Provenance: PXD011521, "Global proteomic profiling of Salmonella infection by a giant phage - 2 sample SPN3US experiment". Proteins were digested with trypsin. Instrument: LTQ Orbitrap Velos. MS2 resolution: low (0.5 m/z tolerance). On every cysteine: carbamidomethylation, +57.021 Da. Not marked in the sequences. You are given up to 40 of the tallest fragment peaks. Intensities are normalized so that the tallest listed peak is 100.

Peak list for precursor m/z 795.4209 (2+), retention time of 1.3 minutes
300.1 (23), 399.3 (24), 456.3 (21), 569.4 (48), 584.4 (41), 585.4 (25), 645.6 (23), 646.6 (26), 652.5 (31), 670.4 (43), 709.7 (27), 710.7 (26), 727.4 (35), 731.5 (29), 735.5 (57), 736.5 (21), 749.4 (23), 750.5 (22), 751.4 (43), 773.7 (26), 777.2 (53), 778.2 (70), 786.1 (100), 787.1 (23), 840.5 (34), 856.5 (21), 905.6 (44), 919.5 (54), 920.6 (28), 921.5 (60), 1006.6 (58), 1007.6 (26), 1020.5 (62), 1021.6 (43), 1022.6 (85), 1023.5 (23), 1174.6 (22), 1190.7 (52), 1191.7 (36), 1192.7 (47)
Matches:
1) VAEVGITGLN[Deamidated]AEFLR (65%)
2) VAEVGITGLNAEFLR picked at isotope +1 (25%)
The extra dalton could be deamidation or an isotope peak.
Neutral mass: 1588.827 Da
Fragment assignments (best match):
y8	920.6
y9	1021.6
y11	1191.7
b3	300.1
b4	399.3
b5	456.3
b6	569.4
b7	670.4
b8	727.4
b9	840.5
y11-NH3	1174.6
precursor-H2O 2+	786.1